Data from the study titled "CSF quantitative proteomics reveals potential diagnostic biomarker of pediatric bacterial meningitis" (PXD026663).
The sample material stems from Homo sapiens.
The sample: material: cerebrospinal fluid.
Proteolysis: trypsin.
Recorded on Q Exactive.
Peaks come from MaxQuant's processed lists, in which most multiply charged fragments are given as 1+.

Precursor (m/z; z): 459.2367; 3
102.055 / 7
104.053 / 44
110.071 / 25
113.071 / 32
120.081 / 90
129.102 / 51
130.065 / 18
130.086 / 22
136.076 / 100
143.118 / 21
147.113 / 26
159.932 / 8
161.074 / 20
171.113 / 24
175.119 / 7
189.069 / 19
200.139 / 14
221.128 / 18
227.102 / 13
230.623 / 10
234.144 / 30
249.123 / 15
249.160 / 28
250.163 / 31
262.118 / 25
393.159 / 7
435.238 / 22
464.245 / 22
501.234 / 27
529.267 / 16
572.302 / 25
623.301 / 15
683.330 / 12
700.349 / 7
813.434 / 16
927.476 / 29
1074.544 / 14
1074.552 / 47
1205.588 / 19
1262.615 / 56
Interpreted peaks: 147.113 = y1 +K | 435.238 = y3 +C[Carbamidomethyl]K | 572.302 = y4 +H | 700.349 = y5 +Q | 813.434 = y6 +I | 927.476 = y7 +N | 464.245 = y7++ | 1074.552 = y8 +F | 1205.588 = y9 +M | 1262.615 = y10 +G | 171.113 = b2 +LG | 129.102 = y1-H2O | 130.086 = y1-NH3 | 683.330 = y5-NH3 | 529.267 = y8-NH3++ | 623.301 = y10-NH3++ | 143.118 = a2 | 161.074 = int GM-CO | 189.069 = int GM | 262.118 = int FN | 393.159 = int MFN | 104.053 = imm M | 110.071 = imm H | 120.081 = imm F
Candidate: LGMFNIQHC[Carbamidomethyl]KK (0.99)
PTMs: carbamidomethylation on C9; Chemical formula: C60H98N18O15S2; Calculated mass: 1374.6900 Da; Precursor mass error: -1.3 ppm; Protein: Alpha-1-antitrypsin (SERPINA1, P01009); Order not shown by the fragments: C9-K10